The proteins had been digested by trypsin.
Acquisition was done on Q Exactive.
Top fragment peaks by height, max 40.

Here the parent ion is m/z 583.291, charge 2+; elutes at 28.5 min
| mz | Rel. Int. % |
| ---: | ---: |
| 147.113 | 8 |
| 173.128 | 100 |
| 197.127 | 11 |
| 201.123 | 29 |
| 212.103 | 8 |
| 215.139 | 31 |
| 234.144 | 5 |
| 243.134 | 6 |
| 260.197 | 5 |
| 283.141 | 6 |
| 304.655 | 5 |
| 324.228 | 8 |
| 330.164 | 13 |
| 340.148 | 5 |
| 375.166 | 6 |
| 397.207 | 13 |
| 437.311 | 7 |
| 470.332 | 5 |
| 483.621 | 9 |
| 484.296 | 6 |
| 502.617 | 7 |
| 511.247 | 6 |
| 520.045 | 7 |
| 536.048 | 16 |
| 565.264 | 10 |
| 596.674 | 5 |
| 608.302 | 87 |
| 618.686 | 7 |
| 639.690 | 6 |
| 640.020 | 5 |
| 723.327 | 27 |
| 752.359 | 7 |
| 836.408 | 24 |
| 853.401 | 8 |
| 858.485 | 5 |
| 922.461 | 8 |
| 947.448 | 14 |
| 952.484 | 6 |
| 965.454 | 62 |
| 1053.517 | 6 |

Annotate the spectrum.
147.113 -> y1 | 234.144 -> y2 | 397.207 -> y3 | 511.247 -> y4 | 608.302 -> y5 | 304.655 -> y5++ | 723.327 -> y6 | 836.408 -> y7 | 965.454 -> y8 | 201.123 -> b2 | 330.164 -> b3 | 947.448 -> y8-H2O | 173.128 -> a2 | 212.103 -> internal-PN | 215.139 -> internal-IE-CO | 243.134 -> internal-IE | 375.166 -> internal-PNY

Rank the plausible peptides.
SIEIDPNYSK
ID confidence: 99%

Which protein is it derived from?
Tetratricopeptide repeat (TPR)-like superfamily protein (TPR8, F4JG03), residues 235 to 244; the same sequence is also encoded elsewhere (other genes: 3).

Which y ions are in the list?
y1, y2, y3, y4, y5, y6, y7 and y8.

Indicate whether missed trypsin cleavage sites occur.
It has none.

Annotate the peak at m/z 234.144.
The peak at m/z 234.144 belongs to y2, i.e. the last 2 residues (SK), charge 1+.